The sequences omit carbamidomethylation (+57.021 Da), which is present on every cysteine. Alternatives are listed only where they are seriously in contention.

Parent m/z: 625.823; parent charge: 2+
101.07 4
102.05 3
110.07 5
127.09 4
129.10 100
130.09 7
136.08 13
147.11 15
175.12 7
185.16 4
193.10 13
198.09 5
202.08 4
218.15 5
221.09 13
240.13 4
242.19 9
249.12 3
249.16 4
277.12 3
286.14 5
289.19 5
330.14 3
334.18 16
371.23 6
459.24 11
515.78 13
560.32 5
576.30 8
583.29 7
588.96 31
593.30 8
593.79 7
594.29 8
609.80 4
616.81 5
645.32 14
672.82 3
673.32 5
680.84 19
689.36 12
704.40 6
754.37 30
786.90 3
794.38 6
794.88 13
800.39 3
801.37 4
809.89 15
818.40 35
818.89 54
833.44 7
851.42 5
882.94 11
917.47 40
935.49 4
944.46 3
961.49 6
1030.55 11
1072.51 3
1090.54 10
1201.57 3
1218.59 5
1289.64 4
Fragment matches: 175.12: y_1 +R | 560.32: y_4 +EQK | 689.36: y_5 +E | 818.40: y_6 +E | 917.47: y_7 +V | 459.24: y_7^2 | 1030.55: y_8 +I | 515.78: y_8^2 | 221.09: b_2 +GY | 334.18: b_3 +I | 800.39: y_6-H2O | 801.37: y_6-NH3 | 673.32: b_6-H2O | 193.10: a_2 | 616.81: precursor-H2O^2 | 101.07: imm(Q) | 102.05: imm(E) | 136.08: imm(Y)
Likeliest peptide: GYIVEEEQKR, probability 0.99
Chemical formula: C54H87N15O19 | Monoisotopic mass: 1249.6303 Da | Intensity explained: 30% | Backbone bonds with an ion: 6 of 9 | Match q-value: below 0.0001 | Measured neutral mass: 1249.631 Da | Residues the ladder does not order: G1-Y2, E7-K9
Probably co-isolated: IKEFAAQEQEKSAEAAK, charge 3, m/z 626.66; its peaks: 147.11: y_1 | 218.15: y_2 | 242.19: b_2 | 289.19: y_3 | 371.23: b_3 | 576.30: y_6 | 704.40: y_7 | 833.44: y_8 | 961.49: y_9 | 1090.54: y_10 | 1218.59: y_11 | 1289.64: y_12

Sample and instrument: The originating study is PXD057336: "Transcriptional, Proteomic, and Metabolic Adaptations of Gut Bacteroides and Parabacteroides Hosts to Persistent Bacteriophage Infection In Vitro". The digest was prepared with trypsin. Which instrument and fragmentation? Orbitrap Exploris 480 and HCD.